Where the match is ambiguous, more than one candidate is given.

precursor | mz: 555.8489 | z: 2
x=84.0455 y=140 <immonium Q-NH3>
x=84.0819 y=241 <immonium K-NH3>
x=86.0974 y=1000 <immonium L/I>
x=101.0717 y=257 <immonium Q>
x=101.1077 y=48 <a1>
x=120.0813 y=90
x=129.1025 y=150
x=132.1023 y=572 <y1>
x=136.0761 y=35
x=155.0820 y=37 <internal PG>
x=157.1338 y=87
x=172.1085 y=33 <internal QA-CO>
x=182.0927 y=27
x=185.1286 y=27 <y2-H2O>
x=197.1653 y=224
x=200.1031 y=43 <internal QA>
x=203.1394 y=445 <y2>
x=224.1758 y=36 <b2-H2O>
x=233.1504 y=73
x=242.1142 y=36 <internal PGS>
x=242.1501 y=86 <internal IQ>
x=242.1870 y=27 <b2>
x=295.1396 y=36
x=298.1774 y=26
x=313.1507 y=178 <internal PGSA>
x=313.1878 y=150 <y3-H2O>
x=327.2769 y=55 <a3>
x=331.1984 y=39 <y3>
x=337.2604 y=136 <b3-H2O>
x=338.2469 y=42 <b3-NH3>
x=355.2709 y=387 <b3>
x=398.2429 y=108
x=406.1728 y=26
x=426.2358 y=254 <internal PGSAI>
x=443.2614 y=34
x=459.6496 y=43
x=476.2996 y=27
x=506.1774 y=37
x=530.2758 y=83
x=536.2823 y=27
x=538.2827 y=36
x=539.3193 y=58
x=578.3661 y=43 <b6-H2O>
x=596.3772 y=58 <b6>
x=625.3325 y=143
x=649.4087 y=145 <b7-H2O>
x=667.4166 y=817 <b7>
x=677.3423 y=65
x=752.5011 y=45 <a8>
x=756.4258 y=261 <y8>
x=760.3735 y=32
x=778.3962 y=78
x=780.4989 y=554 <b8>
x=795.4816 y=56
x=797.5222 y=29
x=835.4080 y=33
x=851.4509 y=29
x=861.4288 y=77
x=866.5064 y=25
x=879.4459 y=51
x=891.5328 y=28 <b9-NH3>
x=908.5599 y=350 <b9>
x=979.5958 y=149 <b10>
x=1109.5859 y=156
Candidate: KLLPGSAIQAL
Estimated confidence: high, 99%
Modified residues: none; Molecular formula: C51H91N13O14; Monoisotopic mass: 1109.6808 Da; Precursor error: +2.2 ppm; Matched intensity: 77%; Source protein: Keratinocyte-associated transmembrane protein 2 (KCT2, Q8NC54); Location: 16-26; Precursor neutral mass: 1109.683 Da

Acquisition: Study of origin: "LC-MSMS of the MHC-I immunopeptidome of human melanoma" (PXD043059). The material is from Homo sapiens. Recorded for this sample: extract: MHC class I immunoprecipitated peptides. Peptides analyzed as is, no protease digest. Mass spectrometer used: orbitrap.